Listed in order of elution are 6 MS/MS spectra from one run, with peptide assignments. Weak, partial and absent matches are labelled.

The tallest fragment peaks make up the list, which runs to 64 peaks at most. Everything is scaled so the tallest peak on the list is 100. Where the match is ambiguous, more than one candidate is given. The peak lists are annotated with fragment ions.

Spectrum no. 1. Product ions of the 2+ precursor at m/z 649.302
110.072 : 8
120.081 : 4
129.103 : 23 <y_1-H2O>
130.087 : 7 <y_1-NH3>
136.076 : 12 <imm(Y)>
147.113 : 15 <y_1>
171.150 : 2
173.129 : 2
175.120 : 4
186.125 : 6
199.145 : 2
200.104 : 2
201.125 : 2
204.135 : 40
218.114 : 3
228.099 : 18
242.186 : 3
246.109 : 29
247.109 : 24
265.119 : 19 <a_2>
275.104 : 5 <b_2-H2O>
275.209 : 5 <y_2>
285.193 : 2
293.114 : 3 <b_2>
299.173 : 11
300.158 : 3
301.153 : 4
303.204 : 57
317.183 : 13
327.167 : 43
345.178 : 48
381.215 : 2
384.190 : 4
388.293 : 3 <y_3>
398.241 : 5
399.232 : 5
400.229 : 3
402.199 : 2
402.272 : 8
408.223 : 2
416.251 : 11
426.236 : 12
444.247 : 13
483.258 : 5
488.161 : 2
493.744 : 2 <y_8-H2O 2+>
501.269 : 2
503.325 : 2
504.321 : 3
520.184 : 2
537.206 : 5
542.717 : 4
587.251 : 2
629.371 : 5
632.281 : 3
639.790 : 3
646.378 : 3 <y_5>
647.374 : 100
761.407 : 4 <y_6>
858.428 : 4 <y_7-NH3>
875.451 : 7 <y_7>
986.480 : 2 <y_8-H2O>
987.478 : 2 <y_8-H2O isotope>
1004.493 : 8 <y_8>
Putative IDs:
* EYENDEELKK picked at isotope +1 (prob. 0.98)

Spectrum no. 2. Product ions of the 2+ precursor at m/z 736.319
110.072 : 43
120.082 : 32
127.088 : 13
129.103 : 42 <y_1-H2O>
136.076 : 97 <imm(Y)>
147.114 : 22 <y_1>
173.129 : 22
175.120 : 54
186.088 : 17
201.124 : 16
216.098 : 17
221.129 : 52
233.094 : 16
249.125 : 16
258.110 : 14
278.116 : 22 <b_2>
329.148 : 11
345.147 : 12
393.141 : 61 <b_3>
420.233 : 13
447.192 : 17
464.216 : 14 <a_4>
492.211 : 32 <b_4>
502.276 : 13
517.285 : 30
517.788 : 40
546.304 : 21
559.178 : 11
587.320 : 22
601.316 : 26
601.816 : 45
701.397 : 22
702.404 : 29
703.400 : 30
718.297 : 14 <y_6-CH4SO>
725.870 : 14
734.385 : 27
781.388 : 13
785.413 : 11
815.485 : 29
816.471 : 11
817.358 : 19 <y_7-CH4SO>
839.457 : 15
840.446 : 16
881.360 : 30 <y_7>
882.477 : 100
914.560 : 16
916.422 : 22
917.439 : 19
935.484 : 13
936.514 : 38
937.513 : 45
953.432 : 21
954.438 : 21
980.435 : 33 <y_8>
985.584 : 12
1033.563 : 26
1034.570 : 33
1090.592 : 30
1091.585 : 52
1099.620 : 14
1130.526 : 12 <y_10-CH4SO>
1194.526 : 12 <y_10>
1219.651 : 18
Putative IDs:
* YNDVVVDEEM(ox)DK (prob. 0.55)

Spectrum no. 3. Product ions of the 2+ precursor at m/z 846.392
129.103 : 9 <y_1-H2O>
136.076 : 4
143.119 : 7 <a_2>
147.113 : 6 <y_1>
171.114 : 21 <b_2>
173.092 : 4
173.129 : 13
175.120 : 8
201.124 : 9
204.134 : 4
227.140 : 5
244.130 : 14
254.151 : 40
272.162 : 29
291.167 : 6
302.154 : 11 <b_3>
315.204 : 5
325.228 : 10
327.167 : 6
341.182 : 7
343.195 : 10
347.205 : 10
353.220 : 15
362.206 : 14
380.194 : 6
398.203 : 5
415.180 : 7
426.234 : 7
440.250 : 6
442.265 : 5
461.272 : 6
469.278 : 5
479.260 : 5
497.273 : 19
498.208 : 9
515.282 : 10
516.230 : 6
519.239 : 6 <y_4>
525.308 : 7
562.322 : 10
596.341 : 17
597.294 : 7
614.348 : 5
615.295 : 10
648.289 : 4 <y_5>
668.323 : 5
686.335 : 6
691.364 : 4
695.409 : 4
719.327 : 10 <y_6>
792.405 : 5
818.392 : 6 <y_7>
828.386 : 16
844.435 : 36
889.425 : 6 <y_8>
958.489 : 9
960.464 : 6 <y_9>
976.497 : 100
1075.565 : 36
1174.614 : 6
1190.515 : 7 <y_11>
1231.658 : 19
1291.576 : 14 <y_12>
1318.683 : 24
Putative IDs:
* LGMVTDDAAVAENEEK (prob. 0.90)

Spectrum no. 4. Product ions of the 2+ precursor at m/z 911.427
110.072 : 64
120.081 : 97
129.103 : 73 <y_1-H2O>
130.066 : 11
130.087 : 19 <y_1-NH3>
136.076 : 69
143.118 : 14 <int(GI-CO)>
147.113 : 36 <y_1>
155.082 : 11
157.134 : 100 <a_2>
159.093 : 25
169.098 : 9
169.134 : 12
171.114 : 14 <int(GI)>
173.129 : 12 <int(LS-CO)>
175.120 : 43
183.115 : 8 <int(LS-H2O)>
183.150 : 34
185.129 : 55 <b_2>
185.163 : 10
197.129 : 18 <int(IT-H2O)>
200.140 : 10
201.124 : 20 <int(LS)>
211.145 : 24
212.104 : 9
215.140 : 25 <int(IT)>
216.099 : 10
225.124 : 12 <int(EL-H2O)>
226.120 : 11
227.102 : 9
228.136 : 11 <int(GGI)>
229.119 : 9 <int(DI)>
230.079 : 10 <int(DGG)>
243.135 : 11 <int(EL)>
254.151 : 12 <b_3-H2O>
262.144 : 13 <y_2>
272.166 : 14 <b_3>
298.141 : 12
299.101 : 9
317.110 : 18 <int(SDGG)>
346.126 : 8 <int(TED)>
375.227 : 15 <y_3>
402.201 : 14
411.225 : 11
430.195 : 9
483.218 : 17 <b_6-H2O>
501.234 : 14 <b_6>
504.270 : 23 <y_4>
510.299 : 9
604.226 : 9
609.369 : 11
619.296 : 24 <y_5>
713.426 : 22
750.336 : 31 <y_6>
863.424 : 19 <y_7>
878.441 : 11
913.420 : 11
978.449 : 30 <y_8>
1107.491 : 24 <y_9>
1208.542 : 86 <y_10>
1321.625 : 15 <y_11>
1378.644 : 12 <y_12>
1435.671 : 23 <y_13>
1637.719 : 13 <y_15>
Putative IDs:
* ALSDGGITEDIMDELDK (prob. 0.98)

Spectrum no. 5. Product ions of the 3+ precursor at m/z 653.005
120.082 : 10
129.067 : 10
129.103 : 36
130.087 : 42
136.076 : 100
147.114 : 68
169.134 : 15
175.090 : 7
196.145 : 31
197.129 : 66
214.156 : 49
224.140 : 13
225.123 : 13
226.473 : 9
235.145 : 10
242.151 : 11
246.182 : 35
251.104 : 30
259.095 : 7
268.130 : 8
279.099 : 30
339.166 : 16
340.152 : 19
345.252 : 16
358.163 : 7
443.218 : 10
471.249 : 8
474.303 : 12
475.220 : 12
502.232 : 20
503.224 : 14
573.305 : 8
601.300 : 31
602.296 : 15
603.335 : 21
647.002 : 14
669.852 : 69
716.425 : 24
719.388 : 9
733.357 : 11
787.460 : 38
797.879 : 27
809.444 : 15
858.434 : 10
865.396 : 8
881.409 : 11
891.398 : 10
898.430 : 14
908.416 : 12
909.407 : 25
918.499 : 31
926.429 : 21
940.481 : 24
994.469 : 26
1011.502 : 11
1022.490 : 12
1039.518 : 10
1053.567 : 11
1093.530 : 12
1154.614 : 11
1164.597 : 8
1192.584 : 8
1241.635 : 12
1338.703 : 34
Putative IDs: no peptide assigned

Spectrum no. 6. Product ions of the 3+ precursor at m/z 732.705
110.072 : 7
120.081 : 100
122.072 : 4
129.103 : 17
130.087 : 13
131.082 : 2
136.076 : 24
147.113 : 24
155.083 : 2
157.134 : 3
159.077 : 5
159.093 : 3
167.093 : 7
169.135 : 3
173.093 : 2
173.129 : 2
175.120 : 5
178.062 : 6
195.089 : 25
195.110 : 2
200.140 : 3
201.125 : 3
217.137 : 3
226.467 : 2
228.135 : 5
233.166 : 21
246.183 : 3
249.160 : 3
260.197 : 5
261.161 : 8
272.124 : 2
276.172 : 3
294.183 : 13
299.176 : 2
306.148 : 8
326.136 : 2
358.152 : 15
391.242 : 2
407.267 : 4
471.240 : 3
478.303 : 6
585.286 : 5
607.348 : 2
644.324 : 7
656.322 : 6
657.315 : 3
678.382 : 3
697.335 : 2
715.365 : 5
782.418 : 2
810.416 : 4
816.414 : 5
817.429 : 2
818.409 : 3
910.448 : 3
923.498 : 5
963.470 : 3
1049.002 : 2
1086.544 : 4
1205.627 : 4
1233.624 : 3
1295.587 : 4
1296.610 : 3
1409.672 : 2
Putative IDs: no peptide assigned

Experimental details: Digested with trypsin. MS/MS fragmentation: HCD.